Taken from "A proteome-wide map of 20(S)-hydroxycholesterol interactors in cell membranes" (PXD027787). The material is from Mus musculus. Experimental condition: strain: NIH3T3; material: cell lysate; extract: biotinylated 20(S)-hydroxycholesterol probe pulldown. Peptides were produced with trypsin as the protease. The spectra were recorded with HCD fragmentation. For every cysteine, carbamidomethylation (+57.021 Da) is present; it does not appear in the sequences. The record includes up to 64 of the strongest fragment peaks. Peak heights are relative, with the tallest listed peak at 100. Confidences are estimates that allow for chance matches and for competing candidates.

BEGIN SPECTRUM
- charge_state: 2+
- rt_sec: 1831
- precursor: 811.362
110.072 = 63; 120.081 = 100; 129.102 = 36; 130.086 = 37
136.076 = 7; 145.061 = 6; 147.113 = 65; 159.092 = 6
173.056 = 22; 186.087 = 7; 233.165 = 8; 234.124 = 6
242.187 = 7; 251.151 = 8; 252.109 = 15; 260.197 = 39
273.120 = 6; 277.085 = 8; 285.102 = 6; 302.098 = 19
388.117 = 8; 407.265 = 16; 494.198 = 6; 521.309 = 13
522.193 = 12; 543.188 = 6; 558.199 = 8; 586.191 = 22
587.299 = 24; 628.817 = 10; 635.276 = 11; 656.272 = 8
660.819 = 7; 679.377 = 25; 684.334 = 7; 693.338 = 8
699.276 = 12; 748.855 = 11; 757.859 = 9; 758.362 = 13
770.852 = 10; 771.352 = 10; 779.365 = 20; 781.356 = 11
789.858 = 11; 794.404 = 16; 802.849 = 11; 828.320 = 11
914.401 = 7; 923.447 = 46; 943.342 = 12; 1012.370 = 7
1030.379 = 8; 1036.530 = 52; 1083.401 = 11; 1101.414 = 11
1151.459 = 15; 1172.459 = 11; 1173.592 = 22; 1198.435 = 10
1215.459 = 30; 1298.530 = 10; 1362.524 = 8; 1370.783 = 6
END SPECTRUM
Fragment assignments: 147.113 is y1 +K; 260.197 is y2 +I; 407.265 is y3 +F; 521.309 is y4 +N; 679.377 is y6 +SA; 794.404 is y7 +D; 923.447 is y8 +E; 1036.530 is y9 +L; 1173.592 is y10 +H; 587.299 is y10^2+; 660.819 is y11^2+ +M(ox); 173.056 is b1 +(carb)-E; 302.098 is b2 +E; 586.191 is b4 +M(ox)H; 699.276 is b5 +L; 828.320 is b6 +E; 943.342 is b7 +D; 1030.379 is b8 +S; 1101.414 is b9 +A; 1215.459 is b10 +N; 1362.524 is b11 +F; 129.102 is y1-H2O; 130.086 is y1-NH3; 242.187 is y2-H2O; 628.817 is y11-CH4SO^2+; 522.193 is b4-CH4SO; 635.276 is b5-CH4SO; 1012.370 is b8-H2O; 1083.401 is b9-H2O; 1151.459 is b10-CH4SO; 1198.435 is b10-NH3; 1298.530 is b11-CH4SO; 145.061 is a1; 558.199 is a4; 779.365 is parent-CH4SO^2+; 802.849 is parent-NH3^2+; 186.087 is internal AN; 251.151 is internal HL; 273.120 is internal SAN; 277.085 is internal EM(ox); 285.102 is internal M(ox)H; 110.072 is imm(H); 120.081 is imm(F)
Proposed peptide: (carb)-EEM(ox)HLEDSANFIK (confidence 85%) or other (confidence 15%)
PTMs: carbamylation on the N-terminus and oxidation on M3 | Molecular formula: C68H104N18O26S | Theoretical neutral mass: 1620.7090 Da | Matched intensity: 83% | Backbone bonds with an ion: 12 of 12